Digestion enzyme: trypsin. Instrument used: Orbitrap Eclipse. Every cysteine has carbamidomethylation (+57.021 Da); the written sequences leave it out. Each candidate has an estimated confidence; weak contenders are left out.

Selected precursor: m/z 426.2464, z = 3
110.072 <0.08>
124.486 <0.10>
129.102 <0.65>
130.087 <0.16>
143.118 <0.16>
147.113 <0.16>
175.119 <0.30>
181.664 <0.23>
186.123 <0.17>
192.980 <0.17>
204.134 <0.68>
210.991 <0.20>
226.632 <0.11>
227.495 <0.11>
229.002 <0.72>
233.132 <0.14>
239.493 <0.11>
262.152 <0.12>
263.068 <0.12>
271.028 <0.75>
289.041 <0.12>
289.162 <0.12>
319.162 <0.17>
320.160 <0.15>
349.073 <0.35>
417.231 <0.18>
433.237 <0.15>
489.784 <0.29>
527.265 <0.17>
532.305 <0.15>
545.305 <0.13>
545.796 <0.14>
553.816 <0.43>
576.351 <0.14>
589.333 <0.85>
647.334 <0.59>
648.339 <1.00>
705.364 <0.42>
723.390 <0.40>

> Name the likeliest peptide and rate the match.
1) VAQVRPVAGHSR, 99%

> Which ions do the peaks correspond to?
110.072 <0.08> [imm H]
124.486 <0.10> [?]
129.102 <0.65> [?]
130.087 <0.16> [?]
143.118 <0.16> [a2]
147.113 <0.16> [?]
175.119 <0.30> [y1]
181.664 <0.23> [?]
186.123 <0.17> [?]
192.980 <0.17> [?]
204.134 <0.68> [?]
210.991 <0.20> [?]
226.632 <0.11> [?]
227.495 <0.11> [?]
229.002 <0.72> [?]
233.132 <0.14> [?]
239.493 <0.11> [?]
262.152 <0.12> [y2]
263.068 <0.12> [?]
271.028 <0.75> [?]
289.041 <0.12> [?]
289.162 <0.12> [?]
319.162 <0.17> [?]
320.160 <0.15> [?]
349.073 <0.35> [?]
417.231 <0.18> [?]
433.237 <0.15> [?]
489.784 <0.29> [y9^2+]
527.265 <0.17> [y5]
532.305 <0.15> [?]
545.305 <0.13> [y10-17^2+]
545.796 <0.14> [?]
553.816 <0.43> [y10^2+]
576.351 <0.14> [?]
589.333 <0.85> [y11^2+]
647.334 <0.59> [?]
648.339 <1.00> [?]
705.364 <0.42> [?]
723.390 <0.40> [y7]

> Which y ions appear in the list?
y1, y2, y5, y7, y9, y10 and y11.

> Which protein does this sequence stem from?
Probable cation-transporting ATPase I (ctpH, P96271), residues 977 to 988.